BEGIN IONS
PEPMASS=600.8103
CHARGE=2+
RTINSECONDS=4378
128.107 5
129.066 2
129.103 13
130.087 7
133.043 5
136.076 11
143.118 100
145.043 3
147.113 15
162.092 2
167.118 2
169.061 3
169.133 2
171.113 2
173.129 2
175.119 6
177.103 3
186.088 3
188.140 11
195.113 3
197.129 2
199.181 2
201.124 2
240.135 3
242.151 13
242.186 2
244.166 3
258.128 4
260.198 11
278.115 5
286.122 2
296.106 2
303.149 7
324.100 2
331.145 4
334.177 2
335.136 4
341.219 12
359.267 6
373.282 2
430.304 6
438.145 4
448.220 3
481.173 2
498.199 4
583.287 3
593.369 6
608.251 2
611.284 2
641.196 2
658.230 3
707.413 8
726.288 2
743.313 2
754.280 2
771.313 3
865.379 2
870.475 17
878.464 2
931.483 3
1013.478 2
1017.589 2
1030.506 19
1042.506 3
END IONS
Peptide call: (+57.02)-IC(+57.02)YNYGIIK (fairly high)
PTMs: carbamidomethylation on the N-terminus and carbamidomethylation on C2
Chemical formula: C55H85N13O15S
Mass error: +4.3 ppm
Intensity explained: 69%
Observed mass: 1199.606 Da
Order not shown by the fragments: none
Labelled peaks: y1-H2O 129.10, y1-NH3 130.09, immonium C(cam) 133.04, immonium Y 136.08, a1 143.12, y1 147.11, b1 171.11, y2-H2O 242.19, y2 260.20, int(YN) 278.12, int(C(+57.02)Y-CO) 296.11, a2 303.15, int(C(+57.02)Y) 324.10, b2 331.15, int(YGI) 334.18, int(NYG) 335.14, y3 373.28, y4 430.30, int(C(+57.02)YN) 438.15, int(NYGI) 448.22, int(YNYG) 498.20, y5 593.37, b4 608.25, y6 707.41, b5 771.31, y7 870.48, y8-NH3 1013.48, y8 1030.51

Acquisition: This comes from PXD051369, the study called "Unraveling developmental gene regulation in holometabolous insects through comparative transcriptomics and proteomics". The sample was prepared from Bombyx mori. Sample details: material: whole animal; time: pupa, day 3 post-pupation; stage: pupa. The protein sample was treated with trypsin for digestion. For these measurements the instrument was Orbitrap Exploris 480 and fragmentation was done by HCD.